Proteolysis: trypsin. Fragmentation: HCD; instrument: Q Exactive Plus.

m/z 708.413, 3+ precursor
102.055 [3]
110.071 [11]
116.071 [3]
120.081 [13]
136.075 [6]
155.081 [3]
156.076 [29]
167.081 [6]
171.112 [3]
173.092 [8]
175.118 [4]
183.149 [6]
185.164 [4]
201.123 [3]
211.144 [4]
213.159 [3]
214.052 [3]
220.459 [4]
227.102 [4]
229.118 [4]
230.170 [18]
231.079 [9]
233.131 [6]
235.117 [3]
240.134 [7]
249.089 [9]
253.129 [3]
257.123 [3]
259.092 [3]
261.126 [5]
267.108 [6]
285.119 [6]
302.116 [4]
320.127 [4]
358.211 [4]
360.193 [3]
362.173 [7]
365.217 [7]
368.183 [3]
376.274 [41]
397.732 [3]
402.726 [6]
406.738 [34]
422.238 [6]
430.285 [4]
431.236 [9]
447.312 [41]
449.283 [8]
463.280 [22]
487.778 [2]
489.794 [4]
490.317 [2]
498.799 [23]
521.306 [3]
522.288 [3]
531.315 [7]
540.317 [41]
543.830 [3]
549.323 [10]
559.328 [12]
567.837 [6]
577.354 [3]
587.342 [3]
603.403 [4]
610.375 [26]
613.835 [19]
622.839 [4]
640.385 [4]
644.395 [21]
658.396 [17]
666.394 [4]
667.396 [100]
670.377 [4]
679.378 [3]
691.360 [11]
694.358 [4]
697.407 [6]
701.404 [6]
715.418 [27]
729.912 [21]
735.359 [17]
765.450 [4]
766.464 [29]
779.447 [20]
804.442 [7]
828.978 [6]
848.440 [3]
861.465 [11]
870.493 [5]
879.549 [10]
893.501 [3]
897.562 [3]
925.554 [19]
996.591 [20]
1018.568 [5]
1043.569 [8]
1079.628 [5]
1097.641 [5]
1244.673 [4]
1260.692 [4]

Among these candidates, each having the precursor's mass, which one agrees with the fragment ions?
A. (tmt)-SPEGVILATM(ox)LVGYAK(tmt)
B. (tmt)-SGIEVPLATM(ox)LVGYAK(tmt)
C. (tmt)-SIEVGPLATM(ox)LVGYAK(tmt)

Option: C; peptide: (tmt)-SIEVGPLATM(ox)LVGYAK(tmt). Counting the matched b and y ions gives 10 for A, 11 for B and 14 for C.

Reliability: 99%
Peak labels: 376.274 y1 +K(tmt), 447.312 y2 +A, 610.375 y3 +Y, 667.396 y4 +G, 766.464 y5 +V, 879.549 y6 +L, 430.285 b2 +(tmt)-SI, 559.328 b3 +E, 658.396 b4 +V, 715.418 b5 +G, 925.554 b7 +PL, 996.591 b8 +A, 1097.641 b9 +T, 1244.673 b10 +M(ox), 640.385 b4-H2O, 697.407 b5-H2O, 1079.628 b9-H2O, 897.562 a7, 302.116 internal ATM(ox)-H2O, 320.127 internal ATM(ox), 360.193 internal M(ox)LV, 362.173 internal TM(ox)L, 102.055 imm E, 136.075 imm Y, 230.170 tag ion